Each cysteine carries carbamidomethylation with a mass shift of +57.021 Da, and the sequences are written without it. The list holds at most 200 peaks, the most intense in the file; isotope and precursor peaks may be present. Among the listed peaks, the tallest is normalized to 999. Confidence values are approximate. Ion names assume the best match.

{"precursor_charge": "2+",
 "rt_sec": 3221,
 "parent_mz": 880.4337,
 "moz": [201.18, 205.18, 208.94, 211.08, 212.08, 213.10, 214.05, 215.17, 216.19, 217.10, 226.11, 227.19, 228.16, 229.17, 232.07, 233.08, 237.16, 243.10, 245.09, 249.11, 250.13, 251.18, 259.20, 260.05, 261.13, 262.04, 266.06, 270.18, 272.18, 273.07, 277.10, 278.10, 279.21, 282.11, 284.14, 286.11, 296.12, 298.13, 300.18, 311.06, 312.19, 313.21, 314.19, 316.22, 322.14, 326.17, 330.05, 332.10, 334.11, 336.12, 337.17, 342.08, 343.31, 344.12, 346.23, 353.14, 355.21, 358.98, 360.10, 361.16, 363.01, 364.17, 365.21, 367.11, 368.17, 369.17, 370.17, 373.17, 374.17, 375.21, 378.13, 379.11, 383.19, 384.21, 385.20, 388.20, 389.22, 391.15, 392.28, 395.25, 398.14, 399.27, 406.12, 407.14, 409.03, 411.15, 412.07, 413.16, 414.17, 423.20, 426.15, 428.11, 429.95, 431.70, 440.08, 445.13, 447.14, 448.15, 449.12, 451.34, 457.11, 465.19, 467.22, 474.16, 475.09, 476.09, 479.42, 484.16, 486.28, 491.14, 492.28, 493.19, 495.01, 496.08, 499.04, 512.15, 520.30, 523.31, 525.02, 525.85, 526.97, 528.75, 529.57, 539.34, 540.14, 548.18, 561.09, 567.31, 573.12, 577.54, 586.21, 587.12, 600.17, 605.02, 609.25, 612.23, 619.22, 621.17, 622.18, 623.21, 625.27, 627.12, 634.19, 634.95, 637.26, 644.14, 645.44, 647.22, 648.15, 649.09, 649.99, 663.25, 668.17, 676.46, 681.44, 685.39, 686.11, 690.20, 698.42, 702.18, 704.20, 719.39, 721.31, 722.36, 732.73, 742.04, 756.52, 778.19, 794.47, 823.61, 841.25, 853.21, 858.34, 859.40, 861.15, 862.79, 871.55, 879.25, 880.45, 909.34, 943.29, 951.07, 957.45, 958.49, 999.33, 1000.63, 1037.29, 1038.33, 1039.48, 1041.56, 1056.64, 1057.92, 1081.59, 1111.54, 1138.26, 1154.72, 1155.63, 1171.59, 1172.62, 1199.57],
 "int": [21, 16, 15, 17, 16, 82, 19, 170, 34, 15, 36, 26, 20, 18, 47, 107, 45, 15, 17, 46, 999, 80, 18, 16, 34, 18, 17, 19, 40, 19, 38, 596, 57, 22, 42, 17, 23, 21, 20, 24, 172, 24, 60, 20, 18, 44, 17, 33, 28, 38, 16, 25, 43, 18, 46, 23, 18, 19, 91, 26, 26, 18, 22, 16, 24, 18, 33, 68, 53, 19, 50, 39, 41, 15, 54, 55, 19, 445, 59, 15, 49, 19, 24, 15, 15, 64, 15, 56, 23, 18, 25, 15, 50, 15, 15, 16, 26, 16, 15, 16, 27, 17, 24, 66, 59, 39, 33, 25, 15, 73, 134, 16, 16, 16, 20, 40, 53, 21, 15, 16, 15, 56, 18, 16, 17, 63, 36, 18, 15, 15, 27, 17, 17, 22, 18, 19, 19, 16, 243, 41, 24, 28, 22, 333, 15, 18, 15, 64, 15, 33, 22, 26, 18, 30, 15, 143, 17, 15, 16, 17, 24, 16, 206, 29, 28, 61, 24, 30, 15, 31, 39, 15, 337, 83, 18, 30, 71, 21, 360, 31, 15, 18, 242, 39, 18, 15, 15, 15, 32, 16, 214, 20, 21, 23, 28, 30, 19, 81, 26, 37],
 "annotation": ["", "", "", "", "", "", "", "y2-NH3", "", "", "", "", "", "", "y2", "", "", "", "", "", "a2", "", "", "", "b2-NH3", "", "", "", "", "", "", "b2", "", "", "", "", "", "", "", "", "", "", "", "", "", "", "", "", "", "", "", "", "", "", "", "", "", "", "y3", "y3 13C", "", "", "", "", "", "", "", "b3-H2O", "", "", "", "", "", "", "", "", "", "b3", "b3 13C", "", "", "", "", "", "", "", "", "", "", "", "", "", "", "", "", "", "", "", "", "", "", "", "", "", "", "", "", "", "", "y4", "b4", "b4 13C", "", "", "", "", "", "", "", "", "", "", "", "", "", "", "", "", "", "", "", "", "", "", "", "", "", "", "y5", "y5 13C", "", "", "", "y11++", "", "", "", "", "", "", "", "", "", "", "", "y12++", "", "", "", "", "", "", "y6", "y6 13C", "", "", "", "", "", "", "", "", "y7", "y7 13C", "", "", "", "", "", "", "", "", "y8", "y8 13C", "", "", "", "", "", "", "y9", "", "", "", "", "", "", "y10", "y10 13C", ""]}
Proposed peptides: {"NYITPDVVHVMMQGR": "99%"}
Calculated mass: 1758.8545 Da
Matched intensity: 48%
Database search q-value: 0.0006
Organism: Bacillus subtilis
Cleavage: one end was not made by the enzyme
Order taken from the database: N1-Y2, G14-R15

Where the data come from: Species: Bacillus subtilis subsp. subtilis NCIB 3610 = ATCC 6051 = DSM 10. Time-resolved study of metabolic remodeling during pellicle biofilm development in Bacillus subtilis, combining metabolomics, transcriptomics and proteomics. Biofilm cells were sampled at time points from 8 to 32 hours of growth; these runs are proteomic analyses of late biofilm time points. The sample: strain: NCIB 3610; material: pellicle biofilm cells; time: 28 h. The proteins had been digested by trypsin. Fragmentation by HCD. MS2 resolution: low (0.5 m/z tolerance).